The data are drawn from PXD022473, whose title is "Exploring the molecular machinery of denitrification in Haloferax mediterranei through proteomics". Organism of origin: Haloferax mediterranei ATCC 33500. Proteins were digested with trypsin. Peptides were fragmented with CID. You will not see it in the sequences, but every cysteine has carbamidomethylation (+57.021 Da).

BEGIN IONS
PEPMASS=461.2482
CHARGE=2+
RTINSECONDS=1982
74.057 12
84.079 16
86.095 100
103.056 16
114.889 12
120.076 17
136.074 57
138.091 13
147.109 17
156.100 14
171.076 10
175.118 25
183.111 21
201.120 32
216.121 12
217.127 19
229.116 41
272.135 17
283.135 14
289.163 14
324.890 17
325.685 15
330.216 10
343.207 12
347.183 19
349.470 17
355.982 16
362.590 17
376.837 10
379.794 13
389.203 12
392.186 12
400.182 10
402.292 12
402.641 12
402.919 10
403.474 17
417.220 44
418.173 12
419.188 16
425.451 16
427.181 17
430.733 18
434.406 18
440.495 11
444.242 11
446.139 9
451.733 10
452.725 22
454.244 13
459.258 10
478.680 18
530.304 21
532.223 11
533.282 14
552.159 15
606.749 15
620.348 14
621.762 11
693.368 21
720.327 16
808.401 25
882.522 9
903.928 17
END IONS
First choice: LDYLQNR
Assignment confidence: fairly confident, 90%
Chemical formula: C40H64N12O13; Calculated mass: 920.4716 Da; Precursor error: +11.1 ppm; Share of listed intensity explained: 39%; Bonds covered: 6 of 6; Measured neutral mass: 920.482 Da; Cleavage: one end was not made by the enzyme; Order taken from the database: none
Fragment annotation:
m/z 175.118: y1
m/z 289.163: y2
m/z 417.220: y3
m/z 530.304: y4
m/z 693.368: y5
m/z 347.183: y5(2+)
m/z 808.401: y6
m/z 229.116: b2
m/z 392.186: b3
m/z 272.135: y2-NH3
m/z 201.120: a2
m/z 452.725: precursor-NH3(2+)
m/z 86.095: Imm-L/I
m/z 136.074: Imm-Y